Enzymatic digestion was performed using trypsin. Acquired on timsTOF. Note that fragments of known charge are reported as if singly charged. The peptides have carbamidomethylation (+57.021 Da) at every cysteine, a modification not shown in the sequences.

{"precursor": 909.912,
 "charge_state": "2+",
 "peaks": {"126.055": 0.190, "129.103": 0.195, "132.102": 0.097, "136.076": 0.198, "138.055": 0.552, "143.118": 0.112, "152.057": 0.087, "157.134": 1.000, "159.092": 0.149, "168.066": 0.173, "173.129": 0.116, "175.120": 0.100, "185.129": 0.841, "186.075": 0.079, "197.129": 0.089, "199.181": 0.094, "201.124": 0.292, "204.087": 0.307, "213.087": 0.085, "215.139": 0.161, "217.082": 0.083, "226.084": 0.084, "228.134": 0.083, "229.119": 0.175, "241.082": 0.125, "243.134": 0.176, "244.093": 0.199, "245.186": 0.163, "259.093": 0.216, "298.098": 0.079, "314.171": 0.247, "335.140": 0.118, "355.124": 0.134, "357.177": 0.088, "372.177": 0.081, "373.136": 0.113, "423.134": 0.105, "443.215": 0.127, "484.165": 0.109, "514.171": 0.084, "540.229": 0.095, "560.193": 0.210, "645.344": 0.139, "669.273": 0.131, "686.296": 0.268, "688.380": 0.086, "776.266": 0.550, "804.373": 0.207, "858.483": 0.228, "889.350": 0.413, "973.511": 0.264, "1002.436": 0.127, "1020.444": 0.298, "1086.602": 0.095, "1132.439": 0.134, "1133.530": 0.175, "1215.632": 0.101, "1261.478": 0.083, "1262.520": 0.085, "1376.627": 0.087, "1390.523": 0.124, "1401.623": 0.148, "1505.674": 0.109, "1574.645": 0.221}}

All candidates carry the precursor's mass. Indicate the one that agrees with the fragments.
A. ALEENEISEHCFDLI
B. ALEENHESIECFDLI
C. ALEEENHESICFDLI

(A)
b and y ions matched: 12 for A, 8 for B and 10 for C.

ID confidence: high
Peak labels: 132.10 (y1), 157.13 (a2), 185.13 (b2), 245.19 (y2), 314.17 (b3), 355.12 (int. EEN-H2O), 357.18 (int. NEI), 372.18 (int. LEE), 373.14 (int. EEN), 423.13 (int. CFD), 443.22 (b4), 514.17 (int. SEHC), 540.23 (b5-NH3), 560.19 (int. HCFD), 669.27 (b6-NH3), 686.30 (b6), 804.37 (y6), 1002.44 (y8-H2O), 1020.44 (y8), 1133.53 (y9), 1376.63 (y11), 1505.67 (y12), 1574.65 (b13)